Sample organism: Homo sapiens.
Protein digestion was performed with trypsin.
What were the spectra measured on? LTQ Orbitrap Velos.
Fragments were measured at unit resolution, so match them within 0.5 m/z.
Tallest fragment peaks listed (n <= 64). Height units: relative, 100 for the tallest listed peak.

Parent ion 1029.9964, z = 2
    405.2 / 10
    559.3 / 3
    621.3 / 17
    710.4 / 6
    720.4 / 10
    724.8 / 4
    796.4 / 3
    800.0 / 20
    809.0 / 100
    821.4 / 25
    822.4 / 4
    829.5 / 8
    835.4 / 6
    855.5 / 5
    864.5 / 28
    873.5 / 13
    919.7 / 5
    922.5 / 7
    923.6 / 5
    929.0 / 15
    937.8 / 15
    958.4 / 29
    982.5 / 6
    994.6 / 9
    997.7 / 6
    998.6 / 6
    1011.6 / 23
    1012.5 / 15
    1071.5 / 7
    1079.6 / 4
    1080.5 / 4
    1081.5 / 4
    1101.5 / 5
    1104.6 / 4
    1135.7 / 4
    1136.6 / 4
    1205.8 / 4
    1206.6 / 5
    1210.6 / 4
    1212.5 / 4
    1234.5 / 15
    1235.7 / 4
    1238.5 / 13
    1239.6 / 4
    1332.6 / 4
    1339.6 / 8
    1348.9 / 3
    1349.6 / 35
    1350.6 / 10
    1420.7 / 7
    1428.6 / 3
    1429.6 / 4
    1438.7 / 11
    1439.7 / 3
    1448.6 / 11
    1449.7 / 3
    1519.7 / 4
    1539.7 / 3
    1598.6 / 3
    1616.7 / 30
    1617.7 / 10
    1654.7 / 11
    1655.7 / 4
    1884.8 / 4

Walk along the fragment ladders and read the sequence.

Converting the precursor at m/z 1029.9964 (2+) to neutral mass gives 2057.978 Da.

y series from the C-terminal end, starting value H2O + H+ (19.018):
y? 405.2: +386.2 = residues left unassigned
y? 621.3: +216.1 = a gap, perhaps D + T, or E + S
y? 720.4: +99.1 = V
y? 821.4: +101.0 = T
y? 958.4: +137.0 = H
y? 1071.5: +113.1 = L/I
y? 1234.5: +163.0 = tentatively Y
y? 1349.6: +115.1 = D
y? 1448.6: +99.0 = V
y? 1519.7: +71.1 = A
y? 1616.7: +97.0 = P
From the final y ion to the full peptide (MH+): 442.3 = residues left unassigned

b ions, from the N-terminus, starting at a proton (1.007):
b? 710.4: +709.4 = residues left unassigned
b? 1101.5: +391.1 = residues left unassigned
b? 1238.5: +137.0 = H
b? 1339.6: +101.1 = T
b? 1438.7: +99.1 = V
b? 1539.7: +101.0 = T
b? 1654.7: +115.0 = D
b? 1884.8: +230.1 = a gap, perhaps D + D, or E + T, or M + V
Difference between MH+ less water and the last b ion: 156.2 = R

Result: <gap 442.3>PAVD<gap 163.0>LHTVTD<gap 230.1>R, incomplete where a mass is shown. Leu and Ile weigh the same, so both are written L.

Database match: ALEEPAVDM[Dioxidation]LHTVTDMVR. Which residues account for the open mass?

442.3 Da is ALEE, whose residues add up to 442.206.
163.0 Da is M[Dioxidation], whose residues add up to 163.030.
230.1 Da is MV, whose residues add up to 230.109.
Calculated mass 2057.976 Da; observed 2057.978 Da.

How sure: very likely, 90%
Ions assigned: y3 405.2, y5 621.3, b7 710.4, y6 720.4, y12^2 724.8, y14-H2O^2 800.0, y14^2 809.0, y7 821.4, y7 M+1 822.4, y15-H2O^2 864.5, y15^2 873.5, y16-H2O^2 929.0, y16^2 937.8, y8 958.4, y17^2 994.6, y9 1071.5, b10 1101.5, a11 1210.6, y10 1234.5, y10 M+1 1235.7, b11 1238.5, b11 M+1 1239.6, y11-NH3 1332.6, b12 1339.6, y11 1349.6, y11 M+1 1350.6, b13-H2O 1420.7, b13 1438.7, b13 M+1 1439.7, y12 1448.6, y12 M+1 1449.7, y13 1519.7, b14 1539.7, y14-H2O 1598.6, y14 1616.7, y14 M+1 1617.7, b15 1654.7, b15 M+1 1655.7, b17 1884.8